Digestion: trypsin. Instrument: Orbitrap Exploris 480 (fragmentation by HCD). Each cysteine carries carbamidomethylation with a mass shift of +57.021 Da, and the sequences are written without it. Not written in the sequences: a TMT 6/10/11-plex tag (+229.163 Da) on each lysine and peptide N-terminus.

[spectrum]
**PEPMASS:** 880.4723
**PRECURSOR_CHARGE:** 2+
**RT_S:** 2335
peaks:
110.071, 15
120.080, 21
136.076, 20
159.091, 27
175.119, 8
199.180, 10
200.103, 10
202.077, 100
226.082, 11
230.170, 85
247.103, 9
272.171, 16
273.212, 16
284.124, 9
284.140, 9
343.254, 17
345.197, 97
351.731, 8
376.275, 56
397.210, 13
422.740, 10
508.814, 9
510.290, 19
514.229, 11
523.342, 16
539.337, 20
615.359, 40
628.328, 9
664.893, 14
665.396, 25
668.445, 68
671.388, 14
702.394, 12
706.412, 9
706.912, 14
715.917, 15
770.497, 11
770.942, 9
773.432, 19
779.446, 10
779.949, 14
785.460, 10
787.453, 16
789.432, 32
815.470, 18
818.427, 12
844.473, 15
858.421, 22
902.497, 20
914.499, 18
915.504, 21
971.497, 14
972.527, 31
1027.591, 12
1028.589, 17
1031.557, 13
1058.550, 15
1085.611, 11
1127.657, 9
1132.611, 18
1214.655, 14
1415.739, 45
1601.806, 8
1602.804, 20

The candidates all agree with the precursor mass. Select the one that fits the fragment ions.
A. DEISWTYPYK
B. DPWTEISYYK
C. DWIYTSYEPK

B, i.e. DPWTEISYYK.

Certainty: 0.99
Marked peaks:
* 376.275 = y1+
* 539.337 = y2+
* 702.394 = y3+
* 789.432 = y4+
* 1031.557 = y6+
* 1132.611 = y7+
* 1415.739 = y9+
* 345.197 = b1+
* 628.328 = b3+
* 858.421 = b5+
* 971.497 = b6+
* 514.229 = int(PWTE)
* 136.076 = imm. Y
* 159.091 = imm. W
* 230.170 = intact tag